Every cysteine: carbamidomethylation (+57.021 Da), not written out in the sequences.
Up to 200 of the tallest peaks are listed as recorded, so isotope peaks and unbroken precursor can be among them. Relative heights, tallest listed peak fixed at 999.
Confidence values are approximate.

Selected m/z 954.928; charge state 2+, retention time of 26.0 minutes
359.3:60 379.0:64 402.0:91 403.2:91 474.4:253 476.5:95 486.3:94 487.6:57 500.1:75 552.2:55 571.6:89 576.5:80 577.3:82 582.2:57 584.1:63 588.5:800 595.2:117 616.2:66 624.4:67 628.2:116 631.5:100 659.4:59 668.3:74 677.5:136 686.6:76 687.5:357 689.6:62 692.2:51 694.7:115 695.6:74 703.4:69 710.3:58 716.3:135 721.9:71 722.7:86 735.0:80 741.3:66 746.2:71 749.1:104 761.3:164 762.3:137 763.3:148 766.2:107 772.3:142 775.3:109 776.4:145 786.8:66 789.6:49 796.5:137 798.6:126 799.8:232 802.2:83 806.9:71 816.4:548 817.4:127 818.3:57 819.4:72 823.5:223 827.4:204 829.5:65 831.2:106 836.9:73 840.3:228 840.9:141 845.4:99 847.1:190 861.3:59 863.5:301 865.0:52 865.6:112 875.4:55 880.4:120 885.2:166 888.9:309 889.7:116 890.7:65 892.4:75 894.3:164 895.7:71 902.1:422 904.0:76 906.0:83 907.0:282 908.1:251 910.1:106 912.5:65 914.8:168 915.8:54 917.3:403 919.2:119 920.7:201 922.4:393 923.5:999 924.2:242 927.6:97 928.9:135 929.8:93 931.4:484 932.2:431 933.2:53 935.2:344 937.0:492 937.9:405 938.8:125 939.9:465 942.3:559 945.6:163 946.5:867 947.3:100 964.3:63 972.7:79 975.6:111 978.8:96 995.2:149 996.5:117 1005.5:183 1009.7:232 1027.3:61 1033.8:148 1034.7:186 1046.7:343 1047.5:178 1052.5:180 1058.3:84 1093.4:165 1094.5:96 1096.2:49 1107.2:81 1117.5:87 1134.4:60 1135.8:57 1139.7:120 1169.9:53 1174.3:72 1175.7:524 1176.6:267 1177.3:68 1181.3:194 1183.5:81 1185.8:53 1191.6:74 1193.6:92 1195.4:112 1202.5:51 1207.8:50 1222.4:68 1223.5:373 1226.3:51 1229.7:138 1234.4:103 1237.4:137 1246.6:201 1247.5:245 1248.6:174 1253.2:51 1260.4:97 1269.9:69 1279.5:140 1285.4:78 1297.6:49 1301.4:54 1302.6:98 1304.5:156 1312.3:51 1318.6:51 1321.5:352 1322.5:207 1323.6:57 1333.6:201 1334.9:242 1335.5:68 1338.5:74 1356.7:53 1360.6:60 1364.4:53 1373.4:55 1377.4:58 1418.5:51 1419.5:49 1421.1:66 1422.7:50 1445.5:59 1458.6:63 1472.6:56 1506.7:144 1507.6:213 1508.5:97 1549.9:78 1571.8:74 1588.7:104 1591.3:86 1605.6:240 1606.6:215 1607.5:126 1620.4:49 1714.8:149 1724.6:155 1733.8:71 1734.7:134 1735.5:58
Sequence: VMEESSAETEEVNAVER
Conf.: 0.99
Other possibilities: none close
Chemical formula: C76H125N21O34S
Calculated monoisotopic mass: 1907.8419 Da
Intensity explained: 21%
Bonds covered: 13 of 16
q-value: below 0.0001
Neutral mass: 1907.841 Da
Ions assigned:
588.5 y5
816.4 y7
1175.7 y10
687.5 y6
1321.5 b12
1046.7 y9
863.5 b8
1176.6 y10 iso1
474.4 y4
1605.6 b15
1606.6 b15 iso1
1322.5 b12 iso1
1333.6 y12
1246.6 y11
945.6 y8
1506.7 b14
1229.7 y11-NH3
716.3 b7-H2O
1734.7 b16
817.4 y7 iso1
1588.7 b15-NH3
845.4 b8-H2O
403.2 y3
576.5 b5
1549.9 y14
1735.5 b16 iso1

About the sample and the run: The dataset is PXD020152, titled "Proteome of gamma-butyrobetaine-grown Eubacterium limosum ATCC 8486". Species of origin: Eubacterium limosum. Cells lysed (RIPA, urea/thiourea), TCA precipitated, reduced, alkylated, trypsin digested; online 2D LC (high-pH C18 in 8 fractions, then low-pH C18) on Orbitrap Fusion, data-dependent MS/MS. Recorded for this sample: strain: ATCC 8486; genome: CP019962.1; material: cells; treatment: gamma-butyrobetaine as growth substrate; dose: 50 mM; medium: defined anaerobic low salt medium. Cleaved with trypsin. Instrument | Orbitrap Fusion. Fragment masses are of low resolution, good to about 0.5 m/z.